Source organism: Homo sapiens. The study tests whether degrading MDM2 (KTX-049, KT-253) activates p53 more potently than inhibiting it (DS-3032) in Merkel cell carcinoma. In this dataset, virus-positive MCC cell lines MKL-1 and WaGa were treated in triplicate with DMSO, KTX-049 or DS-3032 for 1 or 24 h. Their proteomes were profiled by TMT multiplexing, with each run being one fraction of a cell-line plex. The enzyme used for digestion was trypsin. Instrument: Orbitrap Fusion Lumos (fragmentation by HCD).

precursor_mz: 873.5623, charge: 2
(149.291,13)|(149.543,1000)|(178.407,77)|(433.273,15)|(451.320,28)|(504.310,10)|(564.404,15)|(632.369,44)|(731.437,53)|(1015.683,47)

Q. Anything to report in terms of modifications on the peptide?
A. Modified: yes (a TMTpro tag on the N-terminus and a TMTpro tag on K11).

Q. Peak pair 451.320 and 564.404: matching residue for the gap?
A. The gap is 113.084, which matches leucine or isoleucine (L/I), residue mass 113.084.

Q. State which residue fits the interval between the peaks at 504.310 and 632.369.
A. The step is 128.059; glutamine (Q) has residue mass 128.059 and matches it.

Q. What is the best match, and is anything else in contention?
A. {"[TMTpro]-QAQVPLAAVIK[TMTpro]": "secure, 99%"}

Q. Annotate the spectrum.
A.
  451.320 y1
  564.404 y2
  1015.683 y7
  433.273 b1
  504.310 b2
  632.369 b3
  731.437 b4

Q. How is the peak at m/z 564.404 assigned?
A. m/z 564.404 = y2; the last 2 residues (IK), charge 1+.

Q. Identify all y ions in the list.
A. y1, y2 and y7.

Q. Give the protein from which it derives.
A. Protein transport protein Sec24C (SEC24C, P53992), residues 390 to 400.

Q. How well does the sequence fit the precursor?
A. The computed m/z is 873.5603; the error is therefore +2.3 ppm.